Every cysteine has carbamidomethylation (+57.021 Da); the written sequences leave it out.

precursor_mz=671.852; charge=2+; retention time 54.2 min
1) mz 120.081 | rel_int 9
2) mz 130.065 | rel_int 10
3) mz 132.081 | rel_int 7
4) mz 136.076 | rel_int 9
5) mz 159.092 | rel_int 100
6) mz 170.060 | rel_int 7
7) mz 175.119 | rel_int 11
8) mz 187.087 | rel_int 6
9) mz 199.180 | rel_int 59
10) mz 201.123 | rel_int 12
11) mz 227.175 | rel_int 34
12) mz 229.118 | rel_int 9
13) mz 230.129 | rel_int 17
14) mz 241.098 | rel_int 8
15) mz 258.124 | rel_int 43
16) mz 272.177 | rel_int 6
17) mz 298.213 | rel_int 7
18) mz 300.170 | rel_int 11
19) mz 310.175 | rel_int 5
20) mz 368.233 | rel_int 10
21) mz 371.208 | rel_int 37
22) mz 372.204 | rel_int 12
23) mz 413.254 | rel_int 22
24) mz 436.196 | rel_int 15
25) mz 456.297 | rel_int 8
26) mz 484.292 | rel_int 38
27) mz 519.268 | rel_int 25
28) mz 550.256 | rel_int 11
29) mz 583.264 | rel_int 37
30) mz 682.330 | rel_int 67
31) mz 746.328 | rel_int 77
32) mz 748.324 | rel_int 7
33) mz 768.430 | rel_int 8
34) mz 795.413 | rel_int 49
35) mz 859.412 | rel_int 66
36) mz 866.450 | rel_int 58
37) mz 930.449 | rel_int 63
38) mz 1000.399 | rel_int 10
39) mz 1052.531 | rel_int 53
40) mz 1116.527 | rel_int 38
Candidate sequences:
- ILWALYFNM[Oxidation]R, likely
- LLWALYFNM[Oxidation]R, long shot
The sequence fits with Ile and with Leu.
Interpreted peaks (top candidate): 175.119: y1 | 436.196: y3 | 583.264: y4 | 746.328: y5 | 859.412: y6 | 930.449: y7 | 1116.527: y8 | 227.175: b2 | 413.254: b3 | 484.292: b4 | 519.268: y4-CH4SO | 682.330: y5-CH4SO | 795.413: y6-CH4SO | 866.450: y7-CH4SO | 1052.531: y8-CH4SO | 550.256: y8-NH3²⁺ | 199.180: a2 | 456.297: a4 | 230.129: internal WA-CO | 258.124: internal WA | 272.177: internal LW-CO | 300.170: internal LW | 371.208: internal LWA | 120.081: imm(F) | 136.076: imm(Y) | 159.092: imm(W)

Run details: The sample originates from Homo sapiens. Digest: trypsin. Precursors were fragmented using HCD.